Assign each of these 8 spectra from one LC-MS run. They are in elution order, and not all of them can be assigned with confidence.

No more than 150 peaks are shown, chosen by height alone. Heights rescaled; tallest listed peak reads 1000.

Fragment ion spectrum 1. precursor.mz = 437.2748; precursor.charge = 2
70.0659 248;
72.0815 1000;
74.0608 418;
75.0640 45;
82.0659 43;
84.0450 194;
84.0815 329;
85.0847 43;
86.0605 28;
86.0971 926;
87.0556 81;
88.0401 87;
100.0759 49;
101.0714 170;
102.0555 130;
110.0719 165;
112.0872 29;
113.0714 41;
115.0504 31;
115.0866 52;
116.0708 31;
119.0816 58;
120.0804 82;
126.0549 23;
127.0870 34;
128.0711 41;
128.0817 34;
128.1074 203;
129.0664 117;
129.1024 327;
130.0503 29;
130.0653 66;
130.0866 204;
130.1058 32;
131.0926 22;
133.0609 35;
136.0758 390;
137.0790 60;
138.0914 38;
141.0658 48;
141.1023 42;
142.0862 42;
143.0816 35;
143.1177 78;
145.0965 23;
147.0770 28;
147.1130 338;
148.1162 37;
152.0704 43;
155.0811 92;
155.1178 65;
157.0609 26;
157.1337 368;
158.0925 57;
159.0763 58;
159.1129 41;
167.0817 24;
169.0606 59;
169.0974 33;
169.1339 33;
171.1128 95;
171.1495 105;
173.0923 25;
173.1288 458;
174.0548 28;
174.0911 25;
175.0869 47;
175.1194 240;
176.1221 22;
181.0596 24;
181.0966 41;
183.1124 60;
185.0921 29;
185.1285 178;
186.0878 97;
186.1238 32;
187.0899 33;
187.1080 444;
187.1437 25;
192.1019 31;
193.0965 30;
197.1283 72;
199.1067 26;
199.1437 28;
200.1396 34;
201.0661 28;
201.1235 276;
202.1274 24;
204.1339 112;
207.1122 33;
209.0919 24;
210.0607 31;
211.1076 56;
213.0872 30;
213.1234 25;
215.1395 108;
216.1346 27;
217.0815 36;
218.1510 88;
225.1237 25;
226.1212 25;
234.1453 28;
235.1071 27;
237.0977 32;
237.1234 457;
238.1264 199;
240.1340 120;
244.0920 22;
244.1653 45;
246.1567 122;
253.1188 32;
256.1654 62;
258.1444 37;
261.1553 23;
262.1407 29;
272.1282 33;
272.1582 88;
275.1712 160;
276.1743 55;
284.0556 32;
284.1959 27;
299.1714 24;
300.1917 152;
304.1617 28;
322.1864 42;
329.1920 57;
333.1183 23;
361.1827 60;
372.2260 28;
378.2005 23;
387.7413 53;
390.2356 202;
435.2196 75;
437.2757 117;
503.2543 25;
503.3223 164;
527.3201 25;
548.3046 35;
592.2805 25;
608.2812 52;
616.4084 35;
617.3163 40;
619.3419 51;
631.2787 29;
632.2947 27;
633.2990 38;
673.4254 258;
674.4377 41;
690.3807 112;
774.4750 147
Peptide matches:
  VTGILK[Carboxymethyl]GK, 75%
Measured neutral mass: 872.535 Da
Peak annotations: 72.08 is Imm-V | 86.10 is Imm-L/I | 173.13 is a2 | 187.11 is y2-NH3 | 74.06 is Imm-T | 147.11 is y1 | 84.08 is Imm-K-NH3 | 129.10 is y1-H2O | 201.12 is b2 | 673.43 is y6 | 130.09 is y1-NH3 | 390.24 is y3 | 503.32 is y4 | 300.19 is y5-NH3 2+ | 774.48 is y7 | 240.13 is b3-H2O | 437.28 is p 2+ | 204.13 is y2 | 183.11 is b2-H2O | 387.74 is y7 2+ | 75.06 is Imm-T iso1 | 85.08 is Imm-K-NH3 iso1 | 148.12 is y1 iso1 | 258.14 is b3 | 616.41 is y5 | 186.12 is y2-H2O | 372.23 is y3-H2O | 284.20 is int(GIL) | 202.13 is b2 iso1

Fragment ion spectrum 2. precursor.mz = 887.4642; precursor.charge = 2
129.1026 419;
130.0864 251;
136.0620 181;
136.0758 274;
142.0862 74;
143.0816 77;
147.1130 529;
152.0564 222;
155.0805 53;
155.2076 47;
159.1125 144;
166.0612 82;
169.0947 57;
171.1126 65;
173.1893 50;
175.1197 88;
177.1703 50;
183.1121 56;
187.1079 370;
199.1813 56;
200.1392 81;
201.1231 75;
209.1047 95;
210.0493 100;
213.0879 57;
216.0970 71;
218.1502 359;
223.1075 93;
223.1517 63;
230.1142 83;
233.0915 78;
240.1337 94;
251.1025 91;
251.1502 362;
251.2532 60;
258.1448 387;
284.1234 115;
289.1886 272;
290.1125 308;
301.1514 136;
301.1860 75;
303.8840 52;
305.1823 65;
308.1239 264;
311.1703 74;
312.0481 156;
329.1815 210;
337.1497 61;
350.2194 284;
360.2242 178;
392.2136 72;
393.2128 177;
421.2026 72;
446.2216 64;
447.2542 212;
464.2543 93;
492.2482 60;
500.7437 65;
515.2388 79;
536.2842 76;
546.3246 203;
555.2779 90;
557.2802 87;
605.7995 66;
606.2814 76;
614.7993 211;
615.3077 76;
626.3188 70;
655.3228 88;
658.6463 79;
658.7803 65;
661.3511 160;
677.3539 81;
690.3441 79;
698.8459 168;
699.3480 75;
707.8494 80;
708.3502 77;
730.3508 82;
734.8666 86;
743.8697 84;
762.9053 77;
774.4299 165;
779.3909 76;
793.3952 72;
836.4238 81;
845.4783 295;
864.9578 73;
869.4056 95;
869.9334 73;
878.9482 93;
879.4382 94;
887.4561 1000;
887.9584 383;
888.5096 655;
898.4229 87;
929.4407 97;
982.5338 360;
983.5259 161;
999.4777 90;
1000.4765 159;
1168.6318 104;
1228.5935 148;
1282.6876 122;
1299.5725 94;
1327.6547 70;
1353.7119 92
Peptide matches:
  YSGLANK[Carboxymethyl]HAIDVSAAAK, 75%
Measured neutral mass: 1772.914 Da
Peak annotations: 887.46 is p 2+ | 147.11 is y1 | 129.10 is y1-H2O | 258.14 is int(SGL) | 887.96 is p 2+ iso1 | 187.11 is int(VS) | 982.53 is y10 | 218.15 is y2 | 290.11 is b3-H2O | 845.48 is y9 | 136.08 is Imm-Y | 289.19 is y3 | 308.12 is b3 | 130.09 is y1-NH3 | 447.25 is y5 | 614.80 is b11 2+ | 329.18 is int(SGLA) | 546.32 is y6 | 360.22 is y4 | 393.21 is a4 | 698.85 is b13-H2O 2+ | 774.43 is y8 | 661.35 is y7 | 1000.48 is b9 | 1228.59 is b11 | 159.11 is int(VS-CO) | 301.15 is int(NK[Carboxymethyl]) | 1282.69 is y12 | 1168.63 is y11 | 929.44 is b8 | 209.10 is int(HA) | 240.13 is int(SGL-H2O) | 223.11 is a2 | 878.95 is p-NH3 2+ | 1353.71 is y13 | 251.10 is b2 | 655.32 is b12-H2O 2+ | 557.28 is b10 2+ | 734.87 is b14-NH3 2+ | 230.11 is int(SAA) | 200.14 is y2-H2O | 677.35 is y13 2+ | 707.85 is b13 2+ | 233.09 is b2-H2O | 708.35 is b13 2+ iso1 | 143.08 is int(AA) | 606.28 is b6 | 201.12 is y2-NH3 | 699.35 is b13-H2O 2+ iso1 | 421.20 is b4 | 1327.65 is b12 | 605.80 is b11-H2O 2+ | 500.74 is b9 2+ | 171.11 is int(GL) | 492.25 is b5

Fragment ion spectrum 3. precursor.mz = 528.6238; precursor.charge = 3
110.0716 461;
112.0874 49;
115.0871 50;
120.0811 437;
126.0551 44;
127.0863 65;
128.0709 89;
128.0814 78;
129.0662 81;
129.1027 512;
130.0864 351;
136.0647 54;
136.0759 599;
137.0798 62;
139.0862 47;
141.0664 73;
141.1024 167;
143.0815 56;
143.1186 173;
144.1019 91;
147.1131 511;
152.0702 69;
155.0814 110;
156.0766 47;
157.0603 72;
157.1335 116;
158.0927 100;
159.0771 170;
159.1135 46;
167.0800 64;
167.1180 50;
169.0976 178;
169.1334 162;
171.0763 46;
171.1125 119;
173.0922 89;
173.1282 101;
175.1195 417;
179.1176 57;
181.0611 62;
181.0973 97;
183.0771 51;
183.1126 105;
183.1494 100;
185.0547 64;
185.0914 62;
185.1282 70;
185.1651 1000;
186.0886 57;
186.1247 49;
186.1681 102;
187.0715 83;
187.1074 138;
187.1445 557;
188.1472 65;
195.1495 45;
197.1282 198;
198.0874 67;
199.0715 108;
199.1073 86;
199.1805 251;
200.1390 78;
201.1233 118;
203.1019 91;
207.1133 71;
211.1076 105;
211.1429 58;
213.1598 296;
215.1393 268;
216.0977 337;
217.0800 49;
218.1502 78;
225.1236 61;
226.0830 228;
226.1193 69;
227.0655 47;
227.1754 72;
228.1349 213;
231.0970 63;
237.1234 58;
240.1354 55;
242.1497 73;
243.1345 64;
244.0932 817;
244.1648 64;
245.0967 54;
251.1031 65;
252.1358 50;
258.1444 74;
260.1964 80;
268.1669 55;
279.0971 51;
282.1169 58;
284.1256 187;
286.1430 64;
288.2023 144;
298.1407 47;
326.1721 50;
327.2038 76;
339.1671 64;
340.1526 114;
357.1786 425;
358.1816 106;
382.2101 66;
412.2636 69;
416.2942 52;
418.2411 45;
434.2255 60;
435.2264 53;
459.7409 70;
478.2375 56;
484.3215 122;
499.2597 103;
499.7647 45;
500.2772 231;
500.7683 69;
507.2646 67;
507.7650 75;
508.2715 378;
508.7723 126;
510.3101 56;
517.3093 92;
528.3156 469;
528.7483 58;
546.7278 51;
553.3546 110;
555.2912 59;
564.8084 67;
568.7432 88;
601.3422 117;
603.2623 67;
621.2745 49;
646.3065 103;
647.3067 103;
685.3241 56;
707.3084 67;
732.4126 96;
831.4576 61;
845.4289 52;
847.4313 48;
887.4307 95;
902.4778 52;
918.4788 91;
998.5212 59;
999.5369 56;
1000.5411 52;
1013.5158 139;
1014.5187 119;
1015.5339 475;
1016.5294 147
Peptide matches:
  VLNELPADYH[Oxidation]LRK, 50%
  VLNELP[Oxidation]ADYHLRK, 5%
The peaks do not settle the modification site.
Measured neutral mass: 1582.850 Da
Peak annotations for the leading candidate: 185.17 is a2 | 136.08 is Imm-Y | 129.10 is y1-H2O | 147.11 is y1 | 1015.53 is y8 | 110.07 is Imm-H | 357.18 is int(LNE) | 508.27 is y8 2+ | 130.09 is y1-NH3 | 213.16 is b2 | 284.13 is int(PAD) | 1016.53 is y8 iso1 | 508.77 is y8 2+ iso1 | 358.18 is int(LNE) iso1 | 499.26 is y8-H2O 2+ | 186.17 is a2 iso1 | 732.41 is y5 | 918.48 is y7 | 200.14 is y3-NH3 2+ | 327.20 is b3 | 459.74 is y7 2+ | 564.81 is y9 2+ | 339.17 is int(LNE-H2O) | 137.08 is Imm-Y iso1 | 998.52 is y8-NH3 | 416.29 is y3 | 112.09 is Imm-R-NH3 | 847.43 is y6 | 499.76 is y8-H2O 2+ iso1 | 195.15 is b2-H2O

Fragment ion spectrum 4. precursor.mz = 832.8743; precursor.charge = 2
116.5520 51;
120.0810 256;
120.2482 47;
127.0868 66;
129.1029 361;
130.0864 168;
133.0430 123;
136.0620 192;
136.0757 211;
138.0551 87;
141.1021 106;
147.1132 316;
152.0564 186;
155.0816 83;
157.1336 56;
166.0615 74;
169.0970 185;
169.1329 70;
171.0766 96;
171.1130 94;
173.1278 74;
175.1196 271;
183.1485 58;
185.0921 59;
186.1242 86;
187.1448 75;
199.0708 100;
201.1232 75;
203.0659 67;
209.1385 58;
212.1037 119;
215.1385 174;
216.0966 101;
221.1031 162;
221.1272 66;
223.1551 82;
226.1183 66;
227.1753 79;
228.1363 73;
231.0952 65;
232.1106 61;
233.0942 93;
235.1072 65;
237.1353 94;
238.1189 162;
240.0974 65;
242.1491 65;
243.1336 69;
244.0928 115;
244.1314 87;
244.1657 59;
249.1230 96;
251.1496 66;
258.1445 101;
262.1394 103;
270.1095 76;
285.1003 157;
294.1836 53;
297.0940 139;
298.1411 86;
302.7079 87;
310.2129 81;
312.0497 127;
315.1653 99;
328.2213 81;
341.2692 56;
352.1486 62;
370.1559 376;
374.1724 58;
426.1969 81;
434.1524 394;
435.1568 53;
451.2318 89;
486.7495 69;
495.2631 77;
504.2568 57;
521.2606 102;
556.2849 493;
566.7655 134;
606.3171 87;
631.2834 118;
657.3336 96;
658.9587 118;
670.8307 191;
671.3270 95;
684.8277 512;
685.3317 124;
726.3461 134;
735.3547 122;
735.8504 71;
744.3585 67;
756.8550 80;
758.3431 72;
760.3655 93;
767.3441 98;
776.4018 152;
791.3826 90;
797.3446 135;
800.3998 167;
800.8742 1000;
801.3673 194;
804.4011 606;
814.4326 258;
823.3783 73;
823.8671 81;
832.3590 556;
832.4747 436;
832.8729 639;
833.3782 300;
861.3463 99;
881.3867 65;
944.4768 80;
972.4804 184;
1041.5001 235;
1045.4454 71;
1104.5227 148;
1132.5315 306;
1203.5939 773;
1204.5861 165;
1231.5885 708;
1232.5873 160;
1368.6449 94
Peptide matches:
  RANVDTFPAC[Carbamidomethyl]VHM[Oxidation]M, 99%
Mods: carbamidomethylation on C10 and oxidation on M13
Protein's organism: Caenorhabditis elegans
Measured neutral mass: 1663.734 Da
Order not shown by the fragments: R1-D5
Peak annotations: 800.87 is p-CH4SO 2+ | 1203.59 is a11 | 1231.59 is b11 | 832.87 is p 2+ | 804.40 is b7 | 684.83 is b12 2+ | 556.28 is b5 | 434.15 is y3 | 370.16 is y3-CH4SO | 1132.53 is b10 | 833.38 is p 2+ iso1 | 120.08 is Imm-F | 972.48 is b9 | 1232.59 is b11 iso1 | 776.40 is a7 | 1104.52 is a10 | 297.09 is y2 | 797.34 is y7-CH4SO | 566.77 is b10 2+ | 685.33 is b12 2+ iso1 | 133.04 is Imm-C(cam) | 861.35 is y7 | 657.33 is b6 | 1368.64 is b12 | 233.09 is y2-CH4SO | 451.23 is b8 2+ | 823.87 is p-H2O 2+ | 758.34 is b13 2+ | 486.75 is b9 2+ | 435.16 is y3 iso1

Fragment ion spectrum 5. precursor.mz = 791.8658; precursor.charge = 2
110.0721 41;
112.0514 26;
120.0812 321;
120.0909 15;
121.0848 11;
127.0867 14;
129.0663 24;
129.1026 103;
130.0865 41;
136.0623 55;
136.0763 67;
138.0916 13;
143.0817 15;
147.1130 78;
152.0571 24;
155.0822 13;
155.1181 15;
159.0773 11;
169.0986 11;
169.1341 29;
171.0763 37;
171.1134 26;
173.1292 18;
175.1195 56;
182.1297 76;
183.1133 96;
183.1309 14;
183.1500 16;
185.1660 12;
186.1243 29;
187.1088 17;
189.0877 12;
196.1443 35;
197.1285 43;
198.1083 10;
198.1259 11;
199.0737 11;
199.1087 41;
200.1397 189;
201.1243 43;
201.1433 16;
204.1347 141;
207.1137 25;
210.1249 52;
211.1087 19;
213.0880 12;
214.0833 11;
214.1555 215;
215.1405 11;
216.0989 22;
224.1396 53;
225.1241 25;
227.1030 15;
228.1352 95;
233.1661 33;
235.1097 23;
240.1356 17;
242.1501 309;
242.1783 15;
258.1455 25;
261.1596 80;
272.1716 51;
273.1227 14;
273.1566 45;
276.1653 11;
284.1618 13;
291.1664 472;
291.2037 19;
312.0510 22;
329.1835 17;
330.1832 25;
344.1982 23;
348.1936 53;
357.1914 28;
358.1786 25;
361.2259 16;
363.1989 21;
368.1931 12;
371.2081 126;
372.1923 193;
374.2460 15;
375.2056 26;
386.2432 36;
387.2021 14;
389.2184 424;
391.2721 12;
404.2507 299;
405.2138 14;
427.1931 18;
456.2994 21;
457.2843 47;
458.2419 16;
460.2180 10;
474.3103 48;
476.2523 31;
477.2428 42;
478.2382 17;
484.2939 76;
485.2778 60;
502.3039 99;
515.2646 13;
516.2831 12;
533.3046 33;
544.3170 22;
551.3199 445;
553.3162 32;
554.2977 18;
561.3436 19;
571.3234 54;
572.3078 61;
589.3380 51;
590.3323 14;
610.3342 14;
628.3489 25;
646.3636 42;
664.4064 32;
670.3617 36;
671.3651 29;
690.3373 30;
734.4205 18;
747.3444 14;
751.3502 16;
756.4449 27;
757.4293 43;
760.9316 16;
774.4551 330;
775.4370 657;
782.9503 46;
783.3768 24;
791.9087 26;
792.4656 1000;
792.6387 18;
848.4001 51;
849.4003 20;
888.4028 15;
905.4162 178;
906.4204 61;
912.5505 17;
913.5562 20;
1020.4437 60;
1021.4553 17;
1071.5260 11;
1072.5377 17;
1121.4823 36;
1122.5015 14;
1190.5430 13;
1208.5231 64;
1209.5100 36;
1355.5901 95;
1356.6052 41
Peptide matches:
  QVFSTDGPC[Carbamidomethyl]IN[Deamidated]STR, 40%
Measured neutral mass: 1581.717 Da
Peak annotations: 120.08 is Imm-F | 200.14 is a2 | 905.42 is y8 | 1355.59 is y12 | 228.14 is b2 | 1208.52 is y11 | 906.42 is y8 iso1 | 1020.44 is y9 | 175.12 is y1 | 210.12 is b2-H2O | 848.40 is y7 | 1356.61 is y12 iso1 | 1121.48 is y10 | 357.19 is b3-H2O | 375.21 is b3 | 358.18 is b3-NH3 | 363.20 is y3 | 849.40 is y7 iso1 | 211.11 is b2-NH3 | 1021.46 is y9 iso1 | 751.35 is y6 | 201.14 is a2 iso1 | 121.08 is Imm-F iso1 | 276.17 is y2 | 460.22 is y4-H2O

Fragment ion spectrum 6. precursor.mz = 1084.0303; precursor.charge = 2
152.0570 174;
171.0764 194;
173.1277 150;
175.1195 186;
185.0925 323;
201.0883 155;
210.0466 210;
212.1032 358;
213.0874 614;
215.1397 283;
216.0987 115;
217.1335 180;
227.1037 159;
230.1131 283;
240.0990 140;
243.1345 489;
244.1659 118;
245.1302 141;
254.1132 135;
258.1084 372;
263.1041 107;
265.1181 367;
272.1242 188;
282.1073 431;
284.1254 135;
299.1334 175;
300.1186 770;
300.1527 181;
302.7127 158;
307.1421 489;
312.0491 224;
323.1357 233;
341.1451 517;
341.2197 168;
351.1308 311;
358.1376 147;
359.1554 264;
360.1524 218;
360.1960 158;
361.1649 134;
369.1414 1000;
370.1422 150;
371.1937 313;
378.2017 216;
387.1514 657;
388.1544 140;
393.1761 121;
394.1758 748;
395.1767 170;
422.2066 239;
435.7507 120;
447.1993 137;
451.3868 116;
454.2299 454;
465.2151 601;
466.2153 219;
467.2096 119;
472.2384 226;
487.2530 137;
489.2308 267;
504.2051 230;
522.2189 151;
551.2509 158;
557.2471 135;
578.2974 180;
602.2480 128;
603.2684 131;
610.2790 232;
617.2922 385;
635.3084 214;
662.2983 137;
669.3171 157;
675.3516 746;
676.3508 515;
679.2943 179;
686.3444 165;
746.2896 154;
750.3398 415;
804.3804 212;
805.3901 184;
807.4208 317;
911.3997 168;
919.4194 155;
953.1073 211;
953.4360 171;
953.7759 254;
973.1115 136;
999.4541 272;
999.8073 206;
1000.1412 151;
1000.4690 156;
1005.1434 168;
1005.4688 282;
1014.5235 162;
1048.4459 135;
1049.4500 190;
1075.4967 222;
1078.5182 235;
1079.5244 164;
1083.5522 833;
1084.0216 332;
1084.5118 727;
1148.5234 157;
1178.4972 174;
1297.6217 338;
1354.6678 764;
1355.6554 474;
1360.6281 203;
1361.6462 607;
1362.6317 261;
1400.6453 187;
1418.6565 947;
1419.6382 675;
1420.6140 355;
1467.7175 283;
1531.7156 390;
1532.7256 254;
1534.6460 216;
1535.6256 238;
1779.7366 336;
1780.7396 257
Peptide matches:
  IEQTYLGPADSQLAQEM[Oxidation]QK picked at isotope +1, 99%
Mods: oxidation on M17
Measured neutral mass: 2166.046 Da (M+1 peak)
Order not shown by the fragments: I1-E2, P8-D10, S11-L13, M17-K19
Peak annotations: 1418.66 is y13 | 1354.67 is y13-CH4SO | 1361.65 is y12 | 341.15 is int(GPAD) | 243.13 is b2 | 454.23 is b4-H2O | 750.34 is y6 | 1531.72 is y14 | 617.29 is b5-H2O | 371.19 is b3 | 215.14 is a2 | 359.16 is int(EQT) | 1532.73 is y14 iso1 | 422.21 is y3 | 1078.52 is y9 | 472.24 is b4 | 378.20 is int(TYL) | 635.31 is b5 | 1400.65 is y13-H2O | 679.29 is y5 | 953.44 is y17-H2O 2+ | 686.34 is y6-CH4SO | 1079.52 is y9 iso1 | 1014.52 is y9-CH4SO | 551.25 is y4 | 522.22 is int(EQTY) | 487.25 is y4-CH4SO | 284.13 is int(PAD) | 393.18 is int(QTY)

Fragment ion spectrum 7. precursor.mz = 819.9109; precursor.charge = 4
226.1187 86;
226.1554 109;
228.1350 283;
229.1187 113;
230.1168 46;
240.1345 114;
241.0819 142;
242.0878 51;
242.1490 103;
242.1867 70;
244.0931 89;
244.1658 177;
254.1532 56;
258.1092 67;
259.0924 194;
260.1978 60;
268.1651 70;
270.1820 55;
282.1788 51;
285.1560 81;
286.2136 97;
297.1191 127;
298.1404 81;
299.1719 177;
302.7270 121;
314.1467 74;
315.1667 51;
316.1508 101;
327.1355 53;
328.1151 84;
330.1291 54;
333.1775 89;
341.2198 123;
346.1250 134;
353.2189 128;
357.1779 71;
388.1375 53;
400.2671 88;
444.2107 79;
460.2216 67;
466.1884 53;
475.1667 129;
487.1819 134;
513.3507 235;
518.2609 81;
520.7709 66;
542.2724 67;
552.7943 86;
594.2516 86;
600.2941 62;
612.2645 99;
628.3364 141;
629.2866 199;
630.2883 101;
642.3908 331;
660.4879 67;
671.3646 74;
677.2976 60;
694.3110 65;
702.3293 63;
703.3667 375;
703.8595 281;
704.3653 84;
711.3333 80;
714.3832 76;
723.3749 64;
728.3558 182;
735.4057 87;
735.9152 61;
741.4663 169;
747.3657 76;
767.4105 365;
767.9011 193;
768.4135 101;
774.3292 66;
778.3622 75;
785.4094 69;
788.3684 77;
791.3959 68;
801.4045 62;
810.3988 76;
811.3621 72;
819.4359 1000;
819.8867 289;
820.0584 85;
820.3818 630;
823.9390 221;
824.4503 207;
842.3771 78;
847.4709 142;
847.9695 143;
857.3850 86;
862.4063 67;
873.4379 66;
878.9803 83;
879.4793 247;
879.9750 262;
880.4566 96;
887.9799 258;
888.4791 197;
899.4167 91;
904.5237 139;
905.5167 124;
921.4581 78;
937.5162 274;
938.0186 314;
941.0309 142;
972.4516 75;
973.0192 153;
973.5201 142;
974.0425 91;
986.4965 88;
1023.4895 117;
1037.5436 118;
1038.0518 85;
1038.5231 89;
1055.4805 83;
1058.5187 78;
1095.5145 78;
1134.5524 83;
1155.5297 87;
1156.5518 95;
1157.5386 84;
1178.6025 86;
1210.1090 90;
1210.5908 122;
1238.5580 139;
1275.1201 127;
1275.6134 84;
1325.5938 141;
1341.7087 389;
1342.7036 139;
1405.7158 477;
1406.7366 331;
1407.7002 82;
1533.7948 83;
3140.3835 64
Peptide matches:
  LSDQGQVESEEEAVQIKPQEM[Oxidation]YVEIRPK picked at isotope +1, 90%
  LSDQGQVESEEEAVQIKP[Oxidation]QEMYVEIRPK picked at isotope +1, 10%
The peaks do not settle the modification site.
Mods: oxidation on M21
Protein's organism: Caenorhabditis elegans
Measured neutral mass: 3275.614 Da (M+1 peak)
Order not shown by the fragments: L1-D3, G5-Q6, S9-E11, P18-M21, P27-K28
Peak annotations for the leading candidate: 1405.72 is y11 | 1341.71 is y11-CH4SO | 703.37 is y11 2+ | 767.41 is y12 2+ | 642.39 is y5 | 938.02 is y15 2+ iso1 | 937.52 is y15 2+ | 879.98 is y14-NH3 2+ iso1 | 887.98 is y14 2+ | 879.48 is y14-NH3 2+ | 513.35 is y4 | 823.94 is y13 2+ | 629.29 is b6 | 888.48 is y14 2+ iso1 | 728.36 is b7 | 244.17 is y2 | 299.17 is int(AVQ) | 741.47 is y6 | 973.02 is y16 2+ | 941.03 is y16-CH4SO 2+ | 973.52 is y16 2+ iso1 | 904.52 is y7 | 1342.70 is y11-CH4SO iso1 | 346.13 is int(ESE) | 475.17 is int(ESEE) | 905.52 is y15-CH4SO 2+ | 341.22 is int(VQI) | 1037.54 is y17 2+ | 226.16 is y2-H2O | 630.29 is b6 iso1 | 316.15 is b3 | 612.26 is b6-NH3 | 1210.11 is y20 2+ | 400.27 is y3 | 735.41 is y12-CH4SO 2+ | 857.39 is b8 | 1038.05 is y17 2+ iso1 | 328.12 is int(ESE-H2O) | 878.98 is y14-H2O 2+ | 1533.79 is y12 | 1055.48 is b10-H2O | 1407.70 is y24-H2O 2+ | 285.16 is int(GQV) | 298.14 is b3-H2O | 711.33 is b7-NH3 | 444.21 is b4 | 314.15 is int(QGQ) | 671.36 is y11-CH4SO 2+ | 357.18 is int(QVE) | 330.13 is int(EEA) | 388.14 is int(EEE)

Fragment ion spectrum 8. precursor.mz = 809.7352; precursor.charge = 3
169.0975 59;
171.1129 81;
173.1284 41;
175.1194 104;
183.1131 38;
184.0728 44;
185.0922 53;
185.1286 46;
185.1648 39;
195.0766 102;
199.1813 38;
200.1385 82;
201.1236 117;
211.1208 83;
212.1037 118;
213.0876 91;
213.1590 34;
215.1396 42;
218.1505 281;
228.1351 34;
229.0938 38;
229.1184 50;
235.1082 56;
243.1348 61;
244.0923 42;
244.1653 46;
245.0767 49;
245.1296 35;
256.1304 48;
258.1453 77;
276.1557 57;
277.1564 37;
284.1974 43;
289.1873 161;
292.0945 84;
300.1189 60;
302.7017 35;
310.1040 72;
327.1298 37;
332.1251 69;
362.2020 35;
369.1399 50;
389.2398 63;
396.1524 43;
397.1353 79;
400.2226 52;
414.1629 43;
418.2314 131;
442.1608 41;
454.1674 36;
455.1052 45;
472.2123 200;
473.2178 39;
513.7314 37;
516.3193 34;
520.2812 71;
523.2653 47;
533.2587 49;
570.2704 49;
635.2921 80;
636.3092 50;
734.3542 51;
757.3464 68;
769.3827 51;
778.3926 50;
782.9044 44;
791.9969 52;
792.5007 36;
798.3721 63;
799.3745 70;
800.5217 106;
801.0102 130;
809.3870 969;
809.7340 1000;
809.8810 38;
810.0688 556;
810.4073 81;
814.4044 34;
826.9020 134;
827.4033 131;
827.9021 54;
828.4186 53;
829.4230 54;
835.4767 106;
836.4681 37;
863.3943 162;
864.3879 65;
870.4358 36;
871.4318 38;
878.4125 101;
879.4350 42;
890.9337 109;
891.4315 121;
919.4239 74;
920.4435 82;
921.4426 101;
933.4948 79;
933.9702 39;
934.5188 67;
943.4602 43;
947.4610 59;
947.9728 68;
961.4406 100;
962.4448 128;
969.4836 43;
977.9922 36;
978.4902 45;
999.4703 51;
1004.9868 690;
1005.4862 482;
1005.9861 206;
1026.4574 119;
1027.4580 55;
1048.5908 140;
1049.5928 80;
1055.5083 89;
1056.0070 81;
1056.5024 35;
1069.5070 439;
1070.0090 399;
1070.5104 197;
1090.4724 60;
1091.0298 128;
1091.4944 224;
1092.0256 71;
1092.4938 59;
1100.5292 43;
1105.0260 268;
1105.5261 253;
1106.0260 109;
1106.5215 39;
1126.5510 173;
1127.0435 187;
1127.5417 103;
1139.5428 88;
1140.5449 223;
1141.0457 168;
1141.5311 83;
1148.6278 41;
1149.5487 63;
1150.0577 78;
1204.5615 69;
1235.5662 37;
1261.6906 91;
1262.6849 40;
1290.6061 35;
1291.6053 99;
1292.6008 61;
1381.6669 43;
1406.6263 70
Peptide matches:
  AREDYVEYLIERDQIDEAAK picked at isotope +1, 99%
Mods: none
Protein's organism: Caenorhabditis elegans
Measured neutral mass: 2426.184 Da (M+1 peak)
Order not shown by the fragments: A1-D4, Y5-V6, I10-E11
Peak annotations: 1004.99 is b16 2+ | 1005.49 is b16 2+ iso1 | 1069.51 is b17 2+ | 1070.01 is b17 2+ iso1 | 218.15 is y2 | 1105.03 is b18 2+ | 1105.53 is b18 2+ iso1 | 1140.54 is b19 2+ | 1005.99 is b16 2+ iso2 | 472.21 is b4 | 1070.51 is b17 2+ iso2 | 1141.05 is b19 2+ iso1 | 863.39 is b7 | 289.19 is y3 | 826.90 is b13 2+ | 418.23 is y4 | 827.40 is b13 2+ iso1 | 1091.03 is y18-H2O 2+ | 891.43 is b14 2+ iso1 | 1026.46 is b8 | 201.12 is y2-NH3 | 1106.03 is b18 2+ iso2 | 890.93 is b14 2+ | 1139.54 is b9 | 211.12 is b2-NH3 | 200.14 is y2-H2O | 243.13 is int(IE) | 947.46 is b15 2+ | 1027.46 is b8 iso1 | 827.90 is b13 2+ iso2 | 400.22 is y4-H2O | 734.35 is b6 | 769.38 is b12 2+ | 229.12 is int(VE) | 245.08 is int(ED) | 533.26 is y5 | 570.27 is b9 2+ | 523.27 is y9 2+ | 978.49 is y16 2+ iso1 | 969.48 is y16-NH3 2+ | 1381.67 is b11 | 215.14 is int(IE-CO) | 244.09 is int(DQ) | 473.22 is b4 iso1 | 1106.52 is b18 2+ iso3 | 277.16 is int(YL) | 513.73 is b8 2+ | 977.99 is y16 2+

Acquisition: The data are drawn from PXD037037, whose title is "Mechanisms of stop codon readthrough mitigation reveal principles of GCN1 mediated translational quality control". Organisms in this study: Caenorhabditis elegans and Homo sapiens. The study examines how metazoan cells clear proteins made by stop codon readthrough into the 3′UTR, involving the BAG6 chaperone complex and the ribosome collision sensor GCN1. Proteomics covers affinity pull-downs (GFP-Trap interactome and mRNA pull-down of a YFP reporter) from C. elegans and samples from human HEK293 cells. Digestion protease: trypsin. MS instrument: Q Exactive HF | fragmentation: HCD.